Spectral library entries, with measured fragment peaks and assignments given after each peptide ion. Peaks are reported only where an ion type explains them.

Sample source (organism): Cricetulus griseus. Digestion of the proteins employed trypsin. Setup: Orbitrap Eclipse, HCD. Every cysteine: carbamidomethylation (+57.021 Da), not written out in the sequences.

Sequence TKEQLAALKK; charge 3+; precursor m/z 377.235
129.102 999 y1-H2O
130.086 84 y1-NH3
147.112 168 y1
212.139 41 b2-H2O
230.149 60 b2
242.186 90 internal LK
244.130 52 b4^2
258.108 61 internal EQ
265.687 109 y5^2
275.207 179 y2
292.158 42 b5-NH3^2
359.193 41 b3
371.561 64 parent-NH3^3
388.290 130 y3
441.777 87 y8-H2O^2
450.771 38 y8^2
459.328 421 y4
469.242 45 b4-H2O
470.223 52 b4-NH3
487.251 184 b4
514.823 36 y9^2
530.364 307 y5
582.319 38 b5-H2O
583.311 65 b5-NH3
600.339 61 b5
643.447 66 y6
Match confidence: firm, 99%

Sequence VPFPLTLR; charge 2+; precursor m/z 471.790
120.080 281 immonium F
169.133 155 a2
175.119 79 y1
197.127 221 b2
217.133 431 internal PF-CO
245.128 295 internal PF
300.197 286 y5^2
344.195 44 b3
373.732 90 y6^2
422.258 182 y7^2
502.335 54 y4
599.385 999 y5
729.433 22 y6-NH3
746.453 333 y6
843.503 138 y7
Match confidence: firm, 99%

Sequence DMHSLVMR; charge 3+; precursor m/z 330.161
104.052 131 immonium M
110.071 661 immonium H
158.092 119 y1-NH3
175.119 625 y1
251.149 101 y4-NH3^2
306.158 999 y2
371.703 86 y6^2
384.135 90 b3
405.226 346 y3
453.153 137 b4-H2O
471.164 144 b4
566.241 176 b5-H2O
605.343 156 y5
Match confidence: firm, 99%